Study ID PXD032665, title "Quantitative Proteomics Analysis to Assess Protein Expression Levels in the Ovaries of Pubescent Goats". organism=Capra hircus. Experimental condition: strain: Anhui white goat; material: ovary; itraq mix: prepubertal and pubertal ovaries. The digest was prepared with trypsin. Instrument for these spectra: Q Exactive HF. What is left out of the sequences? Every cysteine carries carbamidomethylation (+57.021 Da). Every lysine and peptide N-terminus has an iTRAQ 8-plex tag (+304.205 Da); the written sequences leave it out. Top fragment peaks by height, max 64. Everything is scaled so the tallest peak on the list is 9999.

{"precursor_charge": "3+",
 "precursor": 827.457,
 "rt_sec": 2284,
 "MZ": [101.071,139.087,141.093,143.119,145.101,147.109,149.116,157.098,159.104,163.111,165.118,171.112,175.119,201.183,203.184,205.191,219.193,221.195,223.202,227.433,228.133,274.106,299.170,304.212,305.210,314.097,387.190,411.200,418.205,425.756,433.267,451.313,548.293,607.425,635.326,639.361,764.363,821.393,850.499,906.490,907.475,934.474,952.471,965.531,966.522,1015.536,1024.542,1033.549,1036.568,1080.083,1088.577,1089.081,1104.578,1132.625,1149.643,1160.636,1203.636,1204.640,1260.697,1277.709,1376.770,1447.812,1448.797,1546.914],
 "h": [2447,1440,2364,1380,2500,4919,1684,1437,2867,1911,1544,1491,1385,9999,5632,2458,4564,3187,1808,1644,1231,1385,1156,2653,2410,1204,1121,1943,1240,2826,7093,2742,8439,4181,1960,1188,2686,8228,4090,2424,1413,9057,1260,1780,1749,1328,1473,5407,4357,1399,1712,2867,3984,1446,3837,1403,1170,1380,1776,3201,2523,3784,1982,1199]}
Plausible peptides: {"QDSEGLVAVQLADQDRK": "99%"}
Molecular formula: C91[13C]14H178N30[15N]2O36 | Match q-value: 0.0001 | Taxon: Capra hircus | Residues whose order the peaks leave open: Q14-D15
Peak identities: Imm-Q (101.07), int GL-CO (143.12), int GL (171.11), int VQ (228.13), int AVQ (299.17), y2++ (304.21), intact tag (305.21), y4++ (425.76), b1+ (433.27), y1+ (451.31), b2+ (548.29), y2+ (607.43), b3+ (635.33), y8++ (639.36), b4+ (764.36), b5+ (821.39), y4+ (850.50), b6+ (934.47), y5+ (965.53), b16++ (1015.54), y16++ (1024.54), b7+ (1033.55), y6+ (1036.57), b8+ (1104.58), y7-NH3+ (1132.63), y7+ (1149.64), b9+ (1203.64), b9+ iso1 (1204.64), y8-NH3+ (1260.70), y8+ (1277.71), y9+ (1376.77), y10+ (1447.81), y11+ (1546.91)